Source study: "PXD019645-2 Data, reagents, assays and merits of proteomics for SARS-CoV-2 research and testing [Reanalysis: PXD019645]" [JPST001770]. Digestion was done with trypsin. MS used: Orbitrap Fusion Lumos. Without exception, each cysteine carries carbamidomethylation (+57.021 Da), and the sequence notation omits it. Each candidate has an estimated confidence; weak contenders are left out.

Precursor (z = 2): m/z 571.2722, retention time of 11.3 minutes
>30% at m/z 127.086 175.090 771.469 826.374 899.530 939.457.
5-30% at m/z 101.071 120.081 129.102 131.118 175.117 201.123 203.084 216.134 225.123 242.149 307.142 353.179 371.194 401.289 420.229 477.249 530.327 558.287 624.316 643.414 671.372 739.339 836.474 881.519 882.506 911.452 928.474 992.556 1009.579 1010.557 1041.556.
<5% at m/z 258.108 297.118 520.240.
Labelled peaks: y2 307.142, y3 420.229, y4 477.249, y5 624.316, y6 739.339, y7 826.374, y8 939.457, b2 203.084, y1-H2O 129.102, a2 175.090, immonium F 120.081
Peptide call: AMISDFGLCK (prob. 0.99)
Modified residues: only the fixed ones; Theoretical neutral mass: 1140.5308 Da; Intensity explained: 36%; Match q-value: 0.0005; Precursor neutral mass: 1140.530 Da; Residues whose order the peaks leave open: A1-M2, C9-K10